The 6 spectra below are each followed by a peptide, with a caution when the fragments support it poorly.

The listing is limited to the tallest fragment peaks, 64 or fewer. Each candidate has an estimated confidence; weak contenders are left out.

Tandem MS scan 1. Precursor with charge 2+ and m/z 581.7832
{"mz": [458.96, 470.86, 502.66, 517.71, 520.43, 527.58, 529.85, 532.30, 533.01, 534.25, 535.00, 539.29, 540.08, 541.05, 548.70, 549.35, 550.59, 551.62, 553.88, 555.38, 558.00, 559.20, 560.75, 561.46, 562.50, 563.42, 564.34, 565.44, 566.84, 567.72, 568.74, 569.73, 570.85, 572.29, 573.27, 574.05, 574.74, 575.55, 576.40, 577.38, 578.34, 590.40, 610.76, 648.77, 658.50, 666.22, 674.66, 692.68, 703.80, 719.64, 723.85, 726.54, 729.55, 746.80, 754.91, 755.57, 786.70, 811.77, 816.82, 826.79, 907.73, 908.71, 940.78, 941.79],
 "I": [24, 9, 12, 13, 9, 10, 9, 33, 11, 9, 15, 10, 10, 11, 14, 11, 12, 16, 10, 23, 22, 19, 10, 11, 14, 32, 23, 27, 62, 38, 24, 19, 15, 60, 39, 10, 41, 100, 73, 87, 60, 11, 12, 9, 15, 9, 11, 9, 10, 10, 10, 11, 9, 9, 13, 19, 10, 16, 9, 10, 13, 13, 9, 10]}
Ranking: none found
Neutral mass: 1161.552 Da

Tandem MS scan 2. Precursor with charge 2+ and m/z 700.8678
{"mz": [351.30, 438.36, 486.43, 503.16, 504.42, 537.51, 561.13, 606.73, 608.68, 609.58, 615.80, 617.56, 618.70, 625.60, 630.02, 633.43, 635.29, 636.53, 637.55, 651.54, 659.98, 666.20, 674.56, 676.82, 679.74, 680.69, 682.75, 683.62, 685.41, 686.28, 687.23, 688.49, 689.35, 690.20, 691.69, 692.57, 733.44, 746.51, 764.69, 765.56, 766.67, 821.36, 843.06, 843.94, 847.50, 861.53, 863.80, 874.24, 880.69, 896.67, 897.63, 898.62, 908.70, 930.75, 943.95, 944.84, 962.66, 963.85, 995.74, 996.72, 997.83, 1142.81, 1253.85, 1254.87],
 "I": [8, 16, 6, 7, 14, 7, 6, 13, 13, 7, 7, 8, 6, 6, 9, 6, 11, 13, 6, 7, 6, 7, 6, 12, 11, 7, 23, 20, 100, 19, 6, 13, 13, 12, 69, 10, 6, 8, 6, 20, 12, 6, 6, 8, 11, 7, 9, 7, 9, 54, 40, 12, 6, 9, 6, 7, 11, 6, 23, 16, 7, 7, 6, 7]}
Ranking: {"LGSFVMEVVSGFK selected as M+1": "high"}
Neutral mass: 1399.721 Da (M+1 peak)
Marked peaks: y3 (351.30), y4 (438.36), b5-H2O (486.43), b5 (504.42), y5 (537.51), b6-H2O (617.56), y6 (636.53), y6 13C (637.55), precursor-H2O^2+ (691.69), b7-H2O (746.51), y7 (765.56), y7 13C (766.67), y8 (896.67), y8 13C (897.63), b9 (962.66), b9 13C (963.85), y9 (995.74), y9 13C (996.72), y10 (1142.81), b12 (1253.85)

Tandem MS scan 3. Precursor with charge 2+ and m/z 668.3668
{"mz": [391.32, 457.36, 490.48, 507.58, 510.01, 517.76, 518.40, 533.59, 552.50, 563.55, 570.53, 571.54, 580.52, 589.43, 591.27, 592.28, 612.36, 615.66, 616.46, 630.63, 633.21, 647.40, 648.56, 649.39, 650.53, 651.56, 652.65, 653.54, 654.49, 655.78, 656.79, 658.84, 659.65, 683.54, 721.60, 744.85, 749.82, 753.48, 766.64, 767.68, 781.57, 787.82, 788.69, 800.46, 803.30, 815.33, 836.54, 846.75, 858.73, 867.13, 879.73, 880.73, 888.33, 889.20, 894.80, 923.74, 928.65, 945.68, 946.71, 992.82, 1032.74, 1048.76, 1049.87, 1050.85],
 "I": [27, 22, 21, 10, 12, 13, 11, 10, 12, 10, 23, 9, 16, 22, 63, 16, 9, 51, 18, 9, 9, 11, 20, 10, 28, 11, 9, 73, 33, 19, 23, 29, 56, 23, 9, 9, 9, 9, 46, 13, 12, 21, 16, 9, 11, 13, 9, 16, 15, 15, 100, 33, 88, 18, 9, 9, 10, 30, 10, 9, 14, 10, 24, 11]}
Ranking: {"ASQGILIYVSER": "high"}
Neutral mass: 1334.719 Da
Marked peaks: y3 (391.32), b5 (457.36), y4 (490.48), b6-H2O (552.50), b6 (570.53), b6 13C (571.54), y11^2+ (633.21), y5 (653.54), y5 13C (654.49), precursor-H2O^2+ (659.65), b7 (683.54), y6 (766.64), y6 13C (767.68), b8 (846.75), y7 (879.73), y7 13C (880.73), b9 (945.68), b9 13C (946.71), y8 (992.82), b10 (1032.74), y9 (1049.87), y9 13C (1050.85)

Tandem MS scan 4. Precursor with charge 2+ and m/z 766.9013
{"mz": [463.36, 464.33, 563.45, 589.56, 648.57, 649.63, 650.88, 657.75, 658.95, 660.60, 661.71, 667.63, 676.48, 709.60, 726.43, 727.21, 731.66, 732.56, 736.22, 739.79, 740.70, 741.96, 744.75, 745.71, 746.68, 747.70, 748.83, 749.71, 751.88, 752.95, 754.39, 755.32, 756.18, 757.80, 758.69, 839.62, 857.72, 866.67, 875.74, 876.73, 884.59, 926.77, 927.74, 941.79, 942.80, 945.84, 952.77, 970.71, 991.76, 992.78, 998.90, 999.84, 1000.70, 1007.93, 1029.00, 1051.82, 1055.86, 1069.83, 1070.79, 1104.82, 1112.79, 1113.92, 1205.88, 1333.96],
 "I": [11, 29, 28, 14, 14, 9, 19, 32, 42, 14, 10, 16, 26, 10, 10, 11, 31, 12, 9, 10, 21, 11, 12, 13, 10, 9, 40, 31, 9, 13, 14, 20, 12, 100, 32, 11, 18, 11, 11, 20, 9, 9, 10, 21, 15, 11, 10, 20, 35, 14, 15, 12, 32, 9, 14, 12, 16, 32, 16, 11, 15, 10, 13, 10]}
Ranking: {"AQQTLDSLLVSN(deam)SR": "fairly high"}
Neutral mass: 1531.788 Da
Marked peaks: y4 (464.33), y5 (563.45), y12^2+ (667.63), y6 (676.48), y13^2+ (731.66), precursor-H2O^2+ (757.80), b8-H2O (839.62), b8 (857.72), y8 (876.73), b9-H2O (952.77), b9 (970.71), y9 (991.76), y9 13C (992.78), b10-H2O (1051.82), b10 (1069.83), b10 13C (1070.79), y10 (1104.82), y11 (1205.88), y12 (1333.96)

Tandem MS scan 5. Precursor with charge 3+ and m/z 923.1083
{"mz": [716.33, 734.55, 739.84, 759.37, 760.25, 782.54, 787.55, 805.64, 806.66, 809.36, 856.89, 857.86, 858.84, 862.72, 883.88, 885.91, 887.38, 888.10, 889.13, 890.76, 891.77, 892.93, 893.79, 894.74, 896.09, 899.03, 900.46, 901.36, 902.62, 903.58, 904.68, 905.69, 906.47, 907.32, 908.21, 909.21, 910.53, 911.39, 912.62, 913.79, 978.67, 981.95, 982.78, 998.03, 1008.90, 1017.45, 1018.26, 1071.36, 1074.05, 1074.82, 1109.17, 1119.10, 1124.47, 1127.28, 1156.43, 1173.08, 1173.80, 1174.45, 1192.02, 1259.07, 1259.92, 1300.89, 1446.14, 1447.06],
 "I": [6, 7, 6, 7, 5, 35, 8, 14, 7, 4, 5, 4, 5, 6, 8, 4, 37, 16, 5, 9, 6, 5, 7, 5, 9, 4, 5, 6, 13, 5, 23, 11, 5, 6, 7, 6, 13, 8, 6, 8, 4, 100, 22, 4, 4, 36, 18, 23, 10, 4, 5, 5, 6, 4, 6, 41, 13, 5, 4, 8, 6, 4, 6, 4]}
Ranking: {"SYGDPTLAPSEN(deam)GPLFVDEDHPRPR": "very low"}
Neutral mass: 2766.303 Da
Marked peaks: y21^3+ (782.54), b9 (902.62), b9 13C (903.58), y17^2+ (981.95), y18^2+ (1017.45), y19^2+ (1074.05), y21^2+ (1173.08), y23^2+ (1259.07)

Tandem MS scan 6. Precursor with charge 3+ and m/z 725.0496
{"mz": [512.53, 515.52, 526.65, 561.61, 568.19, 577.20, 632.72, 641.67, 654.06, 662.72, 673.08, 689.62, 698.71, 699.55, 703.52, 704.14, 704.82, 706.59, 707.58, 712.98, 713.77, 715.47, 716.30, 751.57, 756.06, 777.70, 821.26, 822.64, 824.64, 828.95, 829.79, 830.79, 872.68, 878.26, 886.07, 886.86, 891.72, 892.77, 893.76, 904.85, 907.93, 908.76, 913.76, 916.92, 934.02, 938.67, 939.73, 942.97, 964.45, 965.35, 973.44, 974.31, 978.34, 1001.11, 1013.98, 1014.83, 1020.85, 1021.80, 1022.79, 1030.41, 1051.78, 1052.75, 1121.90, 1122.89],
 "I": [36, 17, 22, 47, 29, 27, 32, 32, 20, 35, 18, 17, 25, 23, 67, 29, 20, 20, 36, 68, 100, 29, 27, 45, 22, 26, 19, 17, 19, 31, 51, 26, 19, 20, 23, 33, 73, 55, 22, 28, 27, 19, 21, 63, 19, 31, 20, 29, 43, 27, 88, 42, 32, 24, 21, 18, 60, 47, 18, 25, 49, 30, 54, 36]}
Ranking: {"INISTHSAGGLTEN(deam)DFILAAK": "low", "INISTHSAGGLTENDFILAAK selected as M+1": "very low", "IN(deam)ISTHSAGGLTENDFILAAK": "very low"}
Deamidation and a 13C precursor both add about 1 Da.
Neutral mass: 2172.127 Da
Marked peaks (first sequence): y5 (515.52), b11^2+ (526.65), b12-H2O^2+ (568.19), b12^2+ (577.20), b13^2+ (641.67), y6 (662.72), y7 (777.70), b16-H2O^2+ (821.26), b8 (824.64), b17^2+ (886.86), b10 (938.67), b10 13C (939.73), y9 (1021.80), y9 13C (1022.79), b11 (1051.78), b11 13C (1052.75)

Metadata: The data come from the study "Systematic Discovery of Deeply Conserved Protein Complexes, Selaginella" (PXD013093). Organism: Selaginella moellendorffii. The digesting enzyme was trypsin. The measurements were made on Orbitrap Fusion Lumos. MS2 resolution: low (0.5 m/z tolerance).